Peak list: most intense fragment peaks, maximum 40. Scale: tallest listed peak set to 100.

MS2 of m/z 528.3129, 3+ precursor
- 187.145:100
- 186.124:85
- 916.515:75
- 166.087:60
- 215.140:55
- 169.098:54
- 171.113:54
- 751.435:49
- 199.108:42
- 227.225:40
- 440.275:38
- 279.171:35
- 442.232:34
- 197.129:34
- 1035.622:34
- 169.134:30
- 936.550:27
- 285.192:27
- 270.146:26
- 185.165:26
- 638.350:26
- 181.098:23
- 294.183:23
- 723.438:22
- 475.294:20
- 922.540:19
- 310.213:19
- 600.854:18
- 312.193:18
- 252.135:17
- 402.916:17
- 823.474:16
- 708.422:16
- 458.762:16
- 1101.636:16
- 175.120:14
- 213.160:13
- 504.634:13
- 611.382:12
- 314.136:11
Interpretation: APTIVGKPTDKPVLF, 0.99
Modifications: none
Monoisotopic mass: 1581.9130 Da
Error: +2.4 ppm
Intensity explained: 40%
Bond coverage: 9 of 14
Organism: Danio rerio
Measured neutral mass: 1581.917 Da
Cleavage: one end was not made by the enzyme
Order not shown by the fragments: G6-K7, P8-K11, P12-V13
Annotated peaks: y(8) = 916.515, y(1) = 166.087, b(2) = 169.098, y(2) = 279.171, internal KPTD = 442.232, internal VGK = 285.192, b(3) = 270.146, internal PTDKPV = 638.350, internal PTI-H2O = 294.183, y(4) = 475.294, internal PVL = 310.213, y(11)^2+ = 600.854, internal PTI = 312.193, b(3)-H2O = 252.135, y(8)^2+ = 458.762, y(10) = 1101.636, y(14)^3+ = 504.634, internal PTD = 314.136

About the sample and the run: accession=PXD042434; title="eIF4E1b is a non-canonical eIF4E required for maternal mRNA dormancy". Organism(s): Danio rerio. The digest was prepared with trypsin. Fragmentation was carried out by HCD.